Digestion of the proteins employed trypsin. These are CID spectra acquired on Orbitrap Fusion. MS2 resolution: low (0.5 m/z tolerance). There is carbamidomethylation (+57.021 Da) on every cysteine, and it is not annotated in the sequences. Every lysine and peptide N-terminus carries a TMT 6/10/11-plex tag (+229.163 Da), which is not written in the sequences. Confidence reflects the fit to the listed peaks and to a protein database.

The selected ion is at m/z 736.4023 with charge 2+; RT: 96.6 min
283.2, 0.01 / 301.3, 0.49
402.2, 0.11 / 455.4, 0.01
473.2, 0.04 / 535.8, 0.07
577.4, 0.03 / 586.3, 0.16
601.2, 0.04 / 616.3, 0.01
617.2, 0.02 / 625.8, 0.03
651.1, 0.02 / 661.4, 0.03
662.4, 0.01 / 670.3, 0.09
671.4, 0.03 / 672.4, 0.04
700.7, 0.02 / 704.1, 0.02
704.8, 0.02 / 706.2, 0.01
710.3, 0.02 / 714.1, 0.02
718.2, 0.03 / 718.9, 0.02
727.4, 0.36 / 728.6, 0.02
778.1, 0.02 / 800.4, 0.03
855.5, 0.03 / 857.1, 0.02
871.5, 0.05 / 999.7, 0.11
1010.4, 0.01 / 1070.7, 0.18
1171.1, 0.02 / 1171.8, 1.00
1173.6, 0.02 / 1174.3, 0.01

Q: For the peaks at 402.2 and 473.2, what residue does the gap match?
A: The step is 71.0; alanine (A) has residue mass 71.0 and matches it.

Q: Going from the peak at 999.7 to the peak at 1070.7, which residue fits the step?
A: The step is 71.0; alanine (A) has residue mass 71.0 and matches it.

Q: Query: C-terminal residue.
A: N = asparagine.

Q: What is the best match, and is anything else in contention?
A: LSQIEAQATPAN
Estimated probability: 99%
Lower-ranked matches: n/a

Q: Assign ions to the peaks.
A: {"301.3": "y3", "402.2": "y4", "473.2": "y5", "601.2": "y6", "671.4": "b4", "672.4": "y7", "727.4": "precursor-H2O 2+", "800.4": "b5", "871.5": "b6", "999.7": "b7", "1070.7": "b8", "1171.8": "b9"}